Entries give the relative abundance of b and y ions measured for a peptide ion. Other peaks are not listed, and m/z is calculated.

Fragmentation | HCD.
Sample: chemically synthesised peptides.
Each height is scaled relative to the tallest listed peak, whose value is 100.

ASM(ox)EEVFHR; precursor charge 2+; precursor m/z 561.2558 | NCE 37
- 159.076;7 b2
- 175.119;100 y1
- 312.178;11 y2
- 459.246;28 y3
- 482.221;6 y7++
- 558.315;25 y4
- 687.357;28 y5
- 816.400;33 y6

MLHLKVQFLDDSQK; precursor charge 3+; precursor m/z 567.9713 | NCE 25
- 147.113;12 y1
- 245.132;15 b2
- 248.141;1 b4++
- 275.171;1 y2
- 312.189;1 b5++
- 353.174;2 y6++
- 361.723;2 b6++
- 362.203;19 y3
- 382.191;28 b3
- 425.752;4 b7++
- 426.709;2 y7++
- 477.230;14 y4
- 490.738;2 y8++
- 495.275;6 b4
- 499.286;10 b8++
- 540.272;2 y9++
- 555.828;8 b9++
- 592.257;28 y5
- 604.320;14 y10++
- 613.342;11 b10++
- 623.370;3 b5
- 660.862;47 y11++
- 670.855;16 b11++
- 705.341;19 y6
- 714.371;6 b12++
- 722.438;4 b6
- 729.391;100 y12++
- 778.401;4 b13++
- 785.933;16 y13++
- 850.497;3 b7
- 852.410;20 y7
- 980.468;3 y8
- 997.565;2 b8
- 1079.537;5 y9
- 1110.649;1 b9
- 1207.632;3 y10
- 1320.716;1 y11
- 1427.735;1 b12

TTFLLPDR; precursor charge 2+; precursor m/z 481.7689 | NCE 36
- 175.119;59 y1
- 203.103;28 b2
- 250.645;1 y4++
- 290.146;5 y2
- 350.171;7 b3
- 387.199;100 y3
- 463.255;1 b4
- 500.283;99 y4
- 613.367;90 y5
- 760.435;93 y6
- 861.483;4 y7

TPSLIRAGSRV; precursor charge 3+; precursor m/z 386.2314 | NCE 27
- 118.086;3 y1
- 199.108;3 b2
- 323.193;1 y6++
- 379.735;9 y7++
- 436.277;18 y8++
- 479.793;100 y9++
- 489.278;3 y5
- 528.320;52 y10++

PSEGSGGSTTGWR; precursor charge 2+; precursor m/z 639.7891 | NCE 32
- 175.119;23 y1
- 185.092;56 b2
- 314.135;16 b3
- 361.198;5 y2
- 371.156;11 b4
- 418.220;9 y3
- 458.188;6 b5
- 519.267;10 y4
- 572.231;3 b7
- 591.263;5 y12++
- 620.315;15 y5
- 707.347;16 y6
- 764.369;24 y7
- 821.390;63 y8
- 908.422;40 y9
- 965.444;100 y10
- 1094.486;65 y11
- 1181.518;93 y12

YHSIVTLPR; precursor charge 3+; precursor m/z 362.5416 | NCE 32
- 136.589;5 y2++
- 175.119;54 y1
- 193.132;1 y3++
- 272.172;100 y2
- 301.130;66 b2
- 385.256;26 y3
- 388.162;42 b3
- 486.303;82 y4
- 501.246;12 b4
- 585.372;1 y5
- 600.314;5 b5

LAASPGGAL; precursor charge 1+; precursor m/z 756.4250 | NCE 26
- 185.128;1 b2
- 256.166;1 b3
- 260.160;1 y3
- 317.182;1 y4
- 343.198;4 b4
- 414.235;100 y5
- 440.250;2 b5
- 497.272;2 b6
- 501.267;19 y6
- 554.293;7 b7
- 572.304;5 y7
- 625.330;15 b8
- 643.341;1 y8

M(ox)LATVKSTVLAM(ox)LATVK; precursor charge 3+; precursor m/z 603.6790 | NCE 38
- 147.113;100 y1
- 246.181;29 y2
- 261.127;90 b2
- 332.164;74 b3
- 347.229;50 y3
- 374.207;5 b7++
- 375.215;9 y7++
- 418.266;45 y4
- 433.212;12 b4
- 531.350;37 y5
- 532.280;11 b5
- 575.331;6 y11++
- 639.378;12 y12++
- 660.375;8 b6
- 678.385;33 y6
- 747.407;17 b7
- 749.423;57 y7
- 848.455;13 b8
- 862.507;43 y8
- 947.523;9 b9
- 1062.623;9 y10
- 1149.655;13 y11
- 1277.750;7 y12

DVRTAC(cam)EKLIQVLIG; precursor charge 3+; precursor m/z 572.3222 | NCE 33
- 189.123;73 y2
- 215.103;8 b2
- 371.204;13 b3
- 472.251;3 b4
- 480.732;6 b8++
- 537.274;27 b9++
- 543.289;10 b5
- 593.816;39 b10++
- 657.845;61 b11++
- 703.319;9 b6
- 707.380;100 b12++
- 750.932;12 y13++
- 763.922;34 b13++
- 832.362;19 b7
- 960.457;7 b8
- 1073.541;9 b9
- 1186.625;4 b10

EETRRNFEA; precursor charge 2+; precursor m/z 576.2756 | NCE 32
- 219.098;4 y2
- 259.092;6 b2
- 336.675;5 b5++
- 393.696;9 b6++
- 447.233;100 y7++
- 467.230;5 b7++
- 511.754;42 y8++
- 516.241;4 b4
- 531.752;42 b8++
- 636.310;6 y5

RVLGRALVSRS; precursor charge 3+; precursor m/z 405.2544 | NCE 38
- 106.050;14 y1
- 256.177;27 b2
- 262.151;21 y2
- 291.695;56 b5++
- 327.214;18 b6++
- 349.183;50 y3
- 369.261;28 b3
- 383.756;31 b7++
- 394.741;2 y7++
- 423.251;11 y8++
- 426.282;40 b4
- 433.290;23 b8++
- 448.251;100 y4
- 476.806;34 b9++
- 479.793;40 y9++
- 529.327;47 y10++
- 561.336;44 y5
- 632.373;38 y6
- 865.573;2 b8

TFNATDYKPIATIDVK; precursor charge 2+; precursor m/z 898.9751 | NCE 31
- 147.113;32 y1
- 246.181;63 y2
- 249.123;39 b2
- 361.208;25 y3
- 363.166;36 b3
- 428.761;1 y8++
- 434.203;22 b4
- 474.292;9 y4
- 492.808;1 y9++
- 535.251;6 b5
- 574.340;2 y10++
- 575.340;17 y5
- 611.809;1 b11++
- 631.853;2 y11++
- 646.377;20 y6
- 650.278;12 b6
- 662.333;2 b12++
- 682.377;9 y12++
- 717.896;9 y13++
- 759.461;3 y7
- 774.917;27 y14++
- 776.388;3 b14++
- 813.341;9 b7
- 848.451;8 y15++
- 856.514;100 y8
- 941.436;3 b8
- 984.609;21 y9
- 1038.489;2 b9
- 1147.672;24 y10
- 1151.573;5 b10
- 1222.610;5 b11
- 1262.699;21 y11
- 1323.658;4 b12
- 1363.747;24 y12
- 1434.784;10 y13
- 1436.742;1 b13
- 1548.827;9 y14
- 1551.769;17 b14
- 1650.837;2 b15

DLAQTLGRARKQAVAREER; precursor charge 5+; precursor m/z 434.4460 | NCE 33
- 175.119;55 y1
- 229.118;46 b2
- 304.162;43 y2
- 415.728;5 y7++
- 433.204;7 y3
- 438.585;10 y11+++
- 463.756;100 b9++
- 479.757;10 y8++
- 503.627;10 b14+++
- 509.626;19 y13+++
- 543.804;19 y9++
- 547.320;13 y14+++
- 581.003;50 y15+++
- 623.689;13 y16+++

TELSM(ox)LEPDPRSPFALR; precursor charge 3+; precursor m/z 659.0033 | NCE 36
- 175.119;7 y1
- 231.098;13 b2
- 344.182;2 b3
- 472.277;100 y8++
- 578.317;3 y10++
- 603.361;2 y5
- 642.838;2 y11++
- 690.393;4 y6
- 699.380;4 y12++
- 772.898;2 y13++
- 816.414;4 y14++
- 872.956;1 y15++
- 943.547;2 y8